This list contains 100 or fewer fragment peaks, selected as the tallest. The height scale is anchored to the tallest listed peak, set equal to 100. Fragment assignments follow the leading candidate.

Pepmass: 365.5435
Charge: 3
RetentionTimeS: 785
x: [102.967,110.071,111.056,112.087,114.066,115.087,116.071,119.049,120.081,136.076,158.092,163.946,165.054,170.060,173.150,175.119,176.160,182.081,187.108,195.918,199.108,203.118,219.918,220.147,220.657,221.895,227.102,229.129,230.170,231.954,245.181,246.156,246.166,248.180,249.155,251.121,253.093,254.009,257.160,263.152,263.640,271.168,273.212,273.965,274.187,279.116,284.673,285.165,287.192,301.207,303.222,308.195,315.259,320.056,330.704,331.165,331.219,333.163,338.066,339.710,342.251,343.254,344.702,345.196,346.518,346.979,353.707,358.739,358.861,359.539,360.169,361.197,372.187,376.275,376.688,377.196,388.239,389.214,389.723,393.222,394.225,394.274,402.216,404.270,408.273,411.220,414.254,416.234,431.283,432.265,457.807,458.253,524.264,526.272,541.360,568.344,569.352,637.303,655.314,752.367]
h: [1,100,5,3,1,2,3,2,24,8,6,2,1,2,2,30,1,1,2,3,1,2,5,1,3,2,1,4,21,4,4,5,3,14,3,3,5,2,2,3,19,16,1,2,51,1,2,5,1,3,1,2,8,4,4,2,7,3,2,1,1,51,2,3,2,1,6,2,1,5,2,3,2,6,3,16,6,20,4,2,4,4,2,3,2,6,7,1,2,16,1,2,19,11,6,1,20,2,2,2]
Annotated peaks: 110.071 -> immonium H, 343.254 -> b1, 274.187 -> y2, 175.119 -> y1, 230.170 -> whole tag, 569.352 -> b3, 389.214 -> y3, 263.640 -> y4++, 526.272 -> y4, 315.259 -> a1, 411.220 -> b5++, 158.092 -> y1-NH3, 353.707 -> b4++, 359.539 -> precursor-H2O+++, 253.093 -> internal-HD, 112.087 -> immonium R-NH3, 376.688 -> y6++, 655.314 -> y5, 752.367 -> y6, 637.303 -> y5-H2O, 344.702 -> b4-H2O++, 257.160 -> y2-NH3, 402.216 -> b5-H2O++, 372.187 -> y3-NH3, 199.108 -> internal-PE-CO, 227.102 -> internal-PE
Best hit: (tmt)-IPEHDVR, 99%
Mods: a TMT 6/10/11-plex tag on the N-terminus
Error: +0.3 ppm
Bond coverage: 6 of 6
Source protein: Metallophosphoesterase (DQK91_01885, A0A6P1ZLL2)
Protein positions: 138-144
Organism: Oceanidesulfovibrio marinus
Observed mass: 1093.609 Da

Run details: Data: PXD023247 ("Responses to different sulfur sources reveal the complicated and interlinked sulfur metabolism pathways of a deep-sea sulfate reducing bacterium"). The sample derives from Oceanidesulfovibrio marinus. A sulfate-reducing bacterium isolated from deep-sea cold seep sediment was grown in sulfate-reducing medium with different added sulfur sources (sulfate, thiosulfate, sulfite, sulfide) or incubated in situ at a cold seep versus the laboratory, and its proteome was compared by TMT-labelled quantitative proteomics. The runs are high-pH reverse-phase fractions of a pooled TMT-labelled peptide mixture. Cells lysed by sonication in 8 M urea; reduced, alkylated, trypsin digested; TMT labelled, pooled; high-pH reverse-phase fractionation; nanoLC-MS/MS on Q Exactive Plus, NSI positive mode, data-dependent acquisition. Sample details: run type: fraction series; strain: CS1; material: cells. Proteins were proteolysed with trypsin. Peptides were fragmented with HCD and the spectra were recorded on Q Exactive Plus.